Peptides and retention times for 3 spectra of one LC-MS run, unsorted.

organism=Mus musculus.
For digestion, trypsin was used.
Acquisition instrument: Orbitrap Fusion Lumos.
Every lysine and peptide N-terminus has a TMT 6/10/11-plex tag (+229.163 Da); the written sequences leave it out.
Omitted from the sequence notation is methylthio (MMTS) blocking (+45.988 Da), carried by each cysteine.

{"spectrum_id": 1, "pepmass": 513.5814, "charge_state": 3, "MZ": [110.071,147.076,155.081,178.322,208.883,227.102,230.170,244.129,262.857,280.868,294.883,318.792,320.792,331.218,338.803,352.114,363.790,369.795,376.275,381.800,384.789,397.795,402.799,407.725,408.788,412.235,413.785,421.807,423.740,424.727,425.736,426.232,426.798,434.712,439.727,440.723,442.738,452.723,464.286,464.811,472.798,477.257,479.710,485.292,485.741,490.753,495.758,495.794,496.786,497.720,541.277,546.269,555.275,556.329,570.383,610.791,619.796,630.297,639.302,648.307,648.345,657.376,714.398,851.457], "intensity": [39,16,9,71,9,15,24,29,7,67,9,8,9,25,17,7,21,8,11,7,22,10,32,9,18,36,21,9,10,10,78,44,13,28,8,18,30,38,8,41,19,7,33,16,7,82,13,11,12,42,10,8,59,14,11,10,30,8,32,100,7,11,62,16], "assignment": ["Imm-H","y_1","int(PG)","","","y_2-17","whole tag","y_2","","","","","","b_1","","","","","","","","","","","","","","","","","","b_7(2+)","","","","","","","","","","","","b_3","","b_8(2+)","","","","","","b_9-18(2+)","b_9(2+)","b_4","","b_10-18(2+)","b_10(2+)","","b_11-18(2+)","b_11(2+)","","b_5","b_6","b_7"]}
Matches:
- TPGATGHEEEGPQ (0.99)
Retention time: 16.5 min

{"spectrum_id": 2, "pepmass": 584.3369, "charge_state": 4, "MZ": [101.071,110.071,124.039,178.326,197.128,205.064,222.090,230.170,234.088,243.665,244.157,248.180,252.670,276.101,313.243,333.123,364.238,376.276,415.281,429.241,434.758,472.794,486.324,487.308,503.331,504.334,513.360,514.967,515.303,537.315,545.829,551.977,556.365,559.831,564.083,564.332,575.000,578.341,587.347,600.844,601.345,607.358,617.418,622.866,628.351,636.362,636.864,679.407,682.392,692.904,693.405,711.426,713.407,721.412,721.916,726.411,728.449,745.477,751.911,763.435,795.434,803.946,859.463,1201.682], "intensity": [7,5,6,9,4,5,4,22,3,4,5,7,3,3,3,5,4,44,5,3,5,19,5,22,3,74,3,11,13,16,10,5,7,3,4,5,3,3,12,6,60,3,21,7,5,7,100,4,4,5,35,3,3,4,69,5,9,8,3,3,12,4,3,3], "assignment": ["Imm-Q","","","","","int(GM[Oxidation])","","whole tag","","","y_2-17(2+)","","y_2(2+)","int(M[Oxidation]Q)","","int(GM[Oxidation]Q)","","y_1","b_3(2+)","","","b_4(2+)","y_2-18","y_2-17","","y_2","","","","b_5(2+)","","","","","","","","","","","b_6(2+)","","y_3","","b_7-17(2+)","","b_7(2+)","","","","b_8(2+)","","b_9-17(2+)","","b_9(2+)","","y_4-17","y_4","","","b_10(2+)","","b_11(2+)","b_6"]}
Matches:
- KIEDEQALGM[Oxidation]QLQK (0.99)
Retention time: 49.4 min

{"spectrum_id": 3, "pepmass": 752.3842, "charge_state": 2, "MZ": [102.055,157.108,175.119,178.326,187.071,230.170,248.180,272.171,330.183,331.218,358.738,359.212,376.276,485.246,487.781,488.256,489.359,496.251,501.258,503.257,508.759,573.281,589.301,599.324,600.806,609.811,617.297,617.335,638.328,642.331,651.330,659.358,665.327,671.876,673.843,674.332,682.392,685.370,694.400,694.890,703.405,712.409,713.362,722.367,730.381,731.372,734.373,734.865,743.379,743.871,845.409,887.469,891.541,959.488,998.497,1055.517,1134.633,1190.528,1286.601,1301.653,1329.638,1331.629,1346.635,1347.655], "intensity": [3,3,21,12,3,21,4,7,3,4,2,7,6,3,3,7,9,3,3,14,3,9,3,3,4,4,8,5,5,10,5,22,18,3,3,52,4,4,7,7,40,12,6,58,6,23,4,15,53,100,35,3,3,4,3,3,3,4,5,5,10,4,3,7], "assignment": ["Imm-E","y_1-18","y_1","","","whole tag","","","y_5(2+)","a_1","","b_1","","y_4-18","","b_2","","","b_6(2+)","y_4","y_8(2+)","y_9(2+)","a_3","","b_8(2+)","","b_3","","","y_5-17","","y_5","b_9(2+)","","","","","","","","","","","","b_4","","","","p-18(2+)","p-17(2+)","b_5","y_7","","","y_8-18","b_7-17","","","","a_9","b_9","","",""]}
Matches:
- EEELDRAQER (0.99)
Retention time: 21.3 min